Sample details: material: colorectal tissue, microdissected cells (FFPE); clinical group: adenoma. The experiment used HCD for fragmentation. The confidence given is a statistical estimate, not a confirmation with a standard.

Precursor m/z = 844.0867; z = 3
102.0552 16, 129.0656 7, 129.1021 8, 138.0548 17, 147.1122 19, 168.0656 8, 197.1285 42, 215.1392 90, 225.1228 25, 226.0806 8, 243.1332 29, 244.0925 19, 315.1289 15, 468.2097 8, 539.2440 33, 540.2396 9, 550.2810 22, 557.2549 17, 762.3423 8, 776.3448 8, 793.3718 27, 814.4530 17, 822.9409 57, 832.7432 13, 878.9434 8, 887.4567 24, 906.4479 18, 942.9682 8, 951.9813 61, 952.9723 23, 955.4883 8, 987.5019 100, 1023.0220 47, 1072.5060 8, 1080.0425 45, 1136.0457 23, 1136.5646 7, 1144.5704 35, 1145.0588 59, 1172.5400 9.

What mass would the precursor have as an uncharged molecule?
Computed: 2529.238 Da. Method: (m/z − 1.00728) × 3.

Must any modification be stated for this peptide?
Yes. Modification entry: deamidation on Q1 and carbamidomethylation on C13.

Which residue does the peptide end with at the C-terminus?
Lysine, K.

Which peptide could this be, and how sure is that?
Q[Deamidated]IENAAEEPRVLC[Carbamidomethyl]IIQDTTNSK (secure, 98%)

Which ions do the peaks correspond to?
102.0552 = a1+; 129.1021 = y1-H2O+; 147.1122 = y1+; 215.1392 = a2+; 225.1228 = y4++; 226.0806 = internal EN-H2O; 243.1332 = b2+; 244.0925 = internal EN; 315.1289 = internal ENA; 468.2097 = b4-H2O+; 539.2440 = b5-H2O+; 540.2396 = b5-NH3+; 550.2810 = y5+; 557.2549 = b5+; 776.3448 = y7-NH3+; 793.3718 = y7+; 822.9409 = y14++; 878.9434 = y15-NH3++; 887.4567 = y15++; 906.4479 = y8+; 942.9682 = y16-H2O++; 951.9813 = y16++; 987.5019 = y17++; 1023.0220 = y18++; 1080.0425 = y19++; 1136.0457 = y20-NH3++; 1144.5704 = y20++

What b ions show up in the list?
b2 and b5.

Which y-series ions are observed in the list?
y1, y4, y5, y7, y8, y14, y15, y16, y17, y18, y19 and y20.